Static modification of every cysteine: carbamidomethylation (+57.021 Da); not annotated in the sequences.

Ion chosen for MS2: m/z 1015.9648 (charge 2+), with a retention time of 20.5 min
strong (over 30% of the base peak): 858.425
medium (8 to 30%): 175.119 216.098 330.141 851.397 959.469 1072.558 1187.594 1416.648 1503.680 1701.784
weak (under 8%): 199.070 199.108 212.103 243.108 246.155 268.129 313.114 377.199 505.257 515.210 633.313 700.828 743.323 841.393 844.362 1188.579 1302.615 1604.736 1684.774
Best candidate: SQNPTSNDDLTPQQQMAR
P(correct): 0.99
Theoretical neutral mass: 2029.9123 Da
Precursor mass error: +1.3 ppm
Bond coverage: 15 of 17
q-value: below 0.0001
Protein match: Cytochrome c oxidase assembly protein CtaG (ctaG, A0A0H3CBS6)
Protein positions: 2-19
Taxon: Caulobacter vibrioides
Measured neutral mass: 2029.915 Da
Order not fixed by the main ion series: S1-Q2, P12-Q13
Assigned peaks: 175.119 [y1], 199.070 [b2-NH3], 199.108 [internal-PT], 212.103 [internal-NP], 216.098 [b2], 243.108 [internal-QN], 246.155 [y2], 313.114 [b3-NH3], 330.141 [b3], 377.199 [y3], 505.257 [y4], 515.210 [internal-PTSND], 633.313 [y5], 841.393 [y7-NH3], 851.397 [y15++], 858.425 [y7], 959.469 [y8], 1072.558 [y9], 1187.594 [y10], 1302.615 [y11], 1416.648 [y12], 1503.680 [y13], 1604.736 [y14], 1684.774 [y15-NH3], 1701.784 [y15]

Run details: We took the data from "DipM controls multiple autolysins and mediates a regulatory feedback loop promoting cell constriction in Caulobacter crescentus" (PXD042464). The biological source of the sample is Caulobacter vibrioides. Conditions of this sample: strain: NA1000 derivative; material: cells; extract: anti-FLAG co-immunoprecipitation after formaldehyde crosslinking. For digestion, trypsin was used. The instrument was Q Exactive Plus, and the fragmentation method was HCD.